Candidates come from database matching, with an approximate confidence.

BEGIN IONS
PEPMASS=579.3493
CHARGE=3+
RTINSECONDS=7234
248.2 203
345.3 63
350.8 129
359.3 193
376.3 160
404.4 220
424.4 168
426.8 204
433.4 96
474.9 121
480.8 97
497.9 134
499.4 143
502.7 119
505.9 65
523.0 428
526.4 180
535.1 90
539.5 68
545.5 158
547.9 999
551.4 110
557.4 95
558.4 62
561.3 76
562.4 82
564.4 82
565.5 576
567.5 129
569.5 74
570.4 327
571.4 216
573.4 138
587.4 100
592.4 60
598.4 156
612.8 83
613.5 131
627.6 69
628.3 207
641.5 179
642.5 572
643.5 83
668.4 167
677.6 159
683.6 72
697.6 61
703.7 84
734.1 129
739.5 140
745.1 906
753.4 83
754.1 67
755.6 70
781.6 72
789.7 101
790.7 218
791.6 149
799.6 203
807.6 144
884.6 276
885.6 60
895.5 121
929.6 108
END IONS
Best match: [TMT6plex]-DLLPSPAGPVPSK[TMT6plex] (toss-up, 60%)
Precursor neutral mass: 1735.026 Da
Fragment annotation: 345.3 (b1) | 359.3 (y1-NH3) | 376.3 (y1) | 426.8 (b6++) | 535.1 (y9++) | 539.5 (b9++) | 573.4 (p-H2O+++) | 641.5 (y4-H2O) | 642.5 (y4-NH3) | 643.5 (y4-NH3 M+1) | 668.4 (b4) | 739.5 (y5-NH3) | 755.6 (b5) | 884.6 (y7) | 885.6 (y7 M+1)

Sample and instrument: The sample was prepared from Homo sapiens. The protease used was trypsin. Recorded with CID fragmentation (instrument: Orbitrap Fusion Lumos). The fragment scans are low resolution (about ±0.5 m/z).